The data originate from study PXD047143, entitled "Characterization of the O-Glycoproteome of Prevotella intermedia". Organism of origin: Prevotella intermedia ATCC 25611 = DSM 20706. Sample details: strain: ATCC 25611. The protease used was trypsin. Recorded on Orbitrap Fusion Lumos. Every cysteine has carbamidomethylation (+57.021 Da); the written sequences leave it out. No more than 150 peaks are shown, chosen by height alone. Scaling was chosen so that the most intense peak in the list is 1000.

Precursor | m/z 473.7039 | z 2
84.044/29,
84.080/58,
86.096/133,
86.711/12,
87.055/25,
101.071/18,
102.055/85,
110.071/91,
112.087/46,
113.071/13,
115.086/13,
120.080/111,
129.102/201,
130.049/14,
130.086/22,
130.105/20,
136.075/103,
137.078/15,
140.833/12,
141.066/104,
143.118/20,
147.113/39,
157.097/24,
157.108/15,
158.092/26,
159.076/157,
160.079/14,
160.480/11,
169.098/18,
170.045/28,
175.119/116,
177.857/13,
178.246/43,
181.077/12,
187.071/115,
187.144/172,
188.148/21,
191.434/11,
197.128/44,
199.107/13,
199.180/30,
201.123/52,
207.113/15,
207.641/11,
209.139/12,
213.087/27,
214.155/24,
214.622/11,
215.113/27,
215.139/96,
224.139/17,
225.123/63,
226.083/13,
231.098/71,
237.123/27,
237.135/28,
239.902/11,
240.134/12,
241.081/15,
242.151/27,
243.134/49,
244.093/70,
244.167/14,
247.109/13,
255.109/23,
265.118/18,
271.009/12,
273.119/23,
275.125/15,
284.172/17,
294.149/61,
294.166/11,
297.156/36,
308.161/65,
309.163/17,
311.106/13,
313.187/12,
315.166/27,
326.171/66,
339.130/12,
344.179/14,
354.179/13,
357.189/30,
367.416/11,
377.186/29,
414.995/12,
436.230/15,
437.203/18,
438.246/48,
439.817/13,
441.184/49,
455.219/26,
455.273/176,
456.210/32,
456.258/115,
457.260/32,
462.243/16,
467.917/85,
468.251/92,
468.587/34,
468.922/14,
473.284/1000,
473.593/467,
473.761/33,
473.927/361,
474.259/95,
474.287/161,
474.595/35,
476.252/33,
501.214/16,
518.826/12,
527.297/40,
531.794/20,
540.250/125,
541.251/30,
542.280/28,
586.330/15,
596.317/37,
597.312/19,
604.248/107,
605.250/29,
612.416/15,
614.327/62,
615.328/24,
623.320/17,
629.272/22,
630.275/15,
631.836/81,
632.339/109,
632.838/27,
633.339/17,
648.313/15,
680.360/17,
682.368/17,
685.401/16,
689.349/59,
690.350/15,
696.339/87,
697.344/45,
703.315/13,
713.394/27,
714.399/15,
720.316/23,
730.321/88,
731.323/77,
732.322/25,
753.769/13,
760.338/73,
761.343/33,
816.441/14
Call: GEGVYM[Oxidation]M[Oxidation]K
Confidence: 0.99
Modifications: oxidation on M6 and oxidation on M7
Calculated mass: 945.3936 Da
Precursor error: -0.4 ppm
Share of listed intensity explained: 21%
Bond coverage: 6 of 7
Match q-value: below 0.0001
Source protein: Small ribosomal subunit protein bS16 (rpsP, A0A2A6ECG5)
Position in protein: 76-83
Taxon: Prevotella intermedia
Observed mass: 945.393 Da
Order not shown by the fragments: G1-E2
Fragment assignments: 84.044 [immonium E-H2O]; 84.080 [immonium K-NH3]; 102.055 [immonium E]; 129.102 [y1-H2O]; 130.086 [y1-NH3]; 130.105 [y1-H2O isotope]; 136.075 [immonium Y]; 137.078 [immonium Y isotope]; 147.113 [y1]; 159.076 [a2]; 160.079 [a2 isotope]; 187.071 [b2]; 226.083 [b3-H2O]; 244.093 [b3]; 294.149 [y2]; 377.186 [y3-CH4SO]; 441.184 [y3]; 540.250 [y4-CH4SO]; 541.251 [y4-CH4SO isotope]; 604.248 [y4]; 605.250 [y4 isotope]; 696.339 [y6-CH4SO]; 697.344 [y6-CH4SO isotope]; 703.315 [y5]; 760.338 [y6]; 761.343 [y6 isotope]